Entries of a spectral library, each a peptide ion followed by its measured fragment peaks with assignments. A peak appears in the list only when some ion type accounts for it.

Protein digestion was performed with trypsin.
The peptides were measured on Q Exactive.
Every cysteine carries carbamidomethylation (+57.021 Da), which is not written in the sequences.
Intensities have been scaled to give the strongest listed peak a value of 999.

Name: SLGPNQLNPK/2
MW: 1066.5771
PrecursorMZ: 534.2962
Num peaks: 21
84.045 49 imm Q-NH3
84.081 113 imm K-NH3
86.097 312 imm L/I
155.080 125 internal GP
173.129 999 a2
201.124 191 b2
212.103 42 internal PN
226.155 71 y2-H2O
240.134 28 b3-H2O
244.165 340 y2
269.124 29 internal GPN
341.181 39 y3-NH3
358.208 172 y3
471.292 120 y4
582.325 36 y5-NH3
599.352 107 y5
696.368 29 y6-NH3
713.394 170 y6
810.446 382 y7
850.441 40 y8-NH3
867.468 405 y8
Reliability: 0.99

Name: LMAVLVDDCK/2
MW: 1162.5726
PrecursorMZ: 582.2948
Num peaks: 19
86.097 999 imm L/I
130.086 148 y1-NH3
143.118 170 internal AV-CO
147.112 135 y1
171.113 184 internal AV
185.165 251 internal VL-CO
213.160 119 internal VL
217.137 643 a2
245.131 467 b2
284.196 116 internal AVL
302.152 76 internal MAV
307.143 429 y2
316.169 262 b3
422.170 175 y3
537.198 254 y4
636.263 244 y5
749.344 299 y6
848.418 136 y7
919.455 265 y8
Reliability: 0.99